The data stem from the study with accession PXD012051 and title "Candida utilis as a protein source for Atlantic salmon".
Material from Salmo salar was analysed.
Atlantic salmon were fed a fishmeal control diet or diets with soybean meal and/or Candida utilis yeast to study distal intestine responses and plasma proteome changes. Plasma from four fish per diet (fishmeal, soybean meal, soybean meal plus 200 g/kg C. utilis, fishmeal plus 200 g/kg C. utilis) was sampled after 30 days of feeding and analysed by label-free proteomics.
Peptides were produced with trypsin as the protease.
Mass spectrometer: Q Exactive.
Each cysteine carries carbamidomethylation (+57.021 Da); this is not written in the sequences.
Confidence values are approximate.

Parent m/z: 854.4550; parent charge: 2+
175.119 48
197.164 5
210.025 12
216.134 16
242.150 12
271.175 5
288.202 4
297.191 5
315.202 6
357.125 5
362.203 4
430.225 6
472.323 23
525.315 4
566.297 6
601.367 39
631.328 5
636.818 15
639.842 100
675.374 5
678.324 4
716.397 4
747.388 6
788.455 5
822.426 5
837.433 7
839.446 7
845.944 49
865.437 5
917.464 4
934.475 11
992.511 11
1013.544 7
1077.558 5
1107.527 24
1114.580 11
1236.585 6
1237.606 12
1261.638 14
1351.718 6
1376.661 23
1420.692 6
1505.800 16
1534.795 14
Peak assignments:
639.842: y11^2
845.944: parent-17^2
175.119: y1
601.367: y5
1107.527: b10
472.323: y4
1376.661: y12-17
216.134: b2
1261.638: y11-17
1114.580: y10-17
992.511: b9
1013.544: y9-17
315.202: b3
1236.585: b11
430.225: b4
1420.692: b13
297.191: b3-18
631.328: y11-17^2
271.175: y2-17
288.202: y2
716.397: y6
Likeliest peptide: SKVDFTASRDEAIIR (99%)
Formula: C73H122N22O25; Calculated monoisotopic mass: 1706.8951 Da; Cleavages seen: 8 of 14; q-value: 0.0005; Organism: Salmo salar